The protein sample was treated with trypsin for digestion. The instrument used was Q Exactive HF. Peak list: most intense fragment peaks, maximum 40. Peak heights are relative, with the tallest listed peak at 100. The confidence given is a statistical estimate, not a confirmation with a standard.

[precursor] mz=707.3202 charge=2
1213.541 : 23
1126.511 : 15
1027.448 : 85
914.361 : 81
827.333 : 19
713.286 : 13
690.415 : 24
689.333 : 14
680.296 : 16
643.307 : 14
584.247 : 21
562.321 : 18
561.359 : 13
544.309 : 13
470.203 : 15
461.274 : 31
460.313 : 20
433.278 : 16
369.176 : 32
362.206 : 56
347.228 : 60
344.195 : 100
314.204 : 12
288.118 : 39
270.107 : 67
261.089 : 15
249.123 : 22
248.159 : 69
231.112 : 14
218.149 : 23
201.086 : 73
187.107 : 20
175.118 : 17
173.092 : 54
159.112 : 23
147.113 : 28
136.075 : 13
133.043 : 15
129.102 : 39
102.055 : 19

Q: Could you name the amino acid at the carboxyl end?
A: It is lysine (K).

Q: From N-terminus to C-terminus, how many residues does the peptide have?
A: 12 amino acid residues.

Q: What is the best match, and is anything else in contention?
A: AESVLSNENC[Carbamidomethyl]YK
Posterior probability: 99%

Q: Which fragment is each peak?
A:
1027.448	y8
914.361	y7
201.086	b2
270.107	b3-H2O
173.092	a2
129.102	y1-H2O
288.118	b3
369.176	b4-H2O
147.113	y1
159.112	internal SV-CO
1213.541	y10
584.247	y4
187.107	internal SV
827.333	y6
102.055	E immonium
470.203	y3
133.043	C(cam) immonium
1126.511	y9
136.075	Y immonium
713.286	y5

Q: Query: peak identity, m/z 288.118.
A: It is b3 at m/z 288.118: the first 3 residues (AES), charge 1+.

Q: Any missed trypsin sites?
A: None.

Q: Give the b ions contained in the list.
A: b2 and b3.